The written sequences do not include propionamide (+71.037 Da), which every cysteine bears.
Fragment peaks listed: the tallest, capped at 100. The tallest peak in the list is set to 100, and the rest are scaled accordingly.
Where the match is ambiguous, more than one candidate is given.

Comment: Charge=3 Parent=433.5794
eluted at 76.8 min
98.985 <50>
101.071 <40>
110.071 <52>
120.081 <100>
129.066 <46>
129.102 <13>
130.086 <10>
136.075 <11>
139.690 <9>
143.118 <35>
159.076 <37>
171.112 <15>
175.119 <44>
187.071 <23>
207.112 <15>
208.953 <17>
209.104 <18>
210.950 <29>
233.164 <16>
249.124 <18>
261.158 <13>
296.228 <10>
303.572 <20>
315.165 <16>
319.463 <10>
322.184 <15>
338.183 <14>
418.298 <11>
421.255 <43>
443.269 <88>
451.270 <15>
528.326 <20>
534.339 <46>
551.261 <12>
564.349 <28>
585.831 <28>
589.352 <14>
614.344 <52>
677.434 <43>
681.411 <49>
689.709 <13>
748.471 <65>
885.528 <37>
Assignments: 101.071 -> a2; 110.071 -> H immonium; 129.066 -> b2; 136.075 -> Y immonium; 143.118 -> int. GI-CO; 171.112 -> int. GI; 175.119 -> y1; 209.104 -> int. HA; 338.183 -> y2; 443.269 -> y7++; 451.270 -> y3; 528.326 -> y9++; 551.261 -> b6; 564.349 -> y4; 585.831 -> y10++; 614.344 -> y11++; 677.434 -> y5; 748.471 -> y6; 885.528 -> y7
Plausible peptides:
#1 AGN(+0.98)GIHAILLYR (secure)
Modifications: deamidation on N3
Elemental formula: C59H95N17O16
Precursor mass error: +1.6 ppm
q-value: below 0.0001
Protein match: Carnitine O-palmitoyltransferase 1, muscle isoform (CPT1A, A0A3Q1M507)
Location: 272-283
Protein's organism: Bos taurus

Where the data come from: The sample comes from Bos taurus. Enzymatic digestion was performed using trypsin. Instrument of acquisition: Q Exactive HF.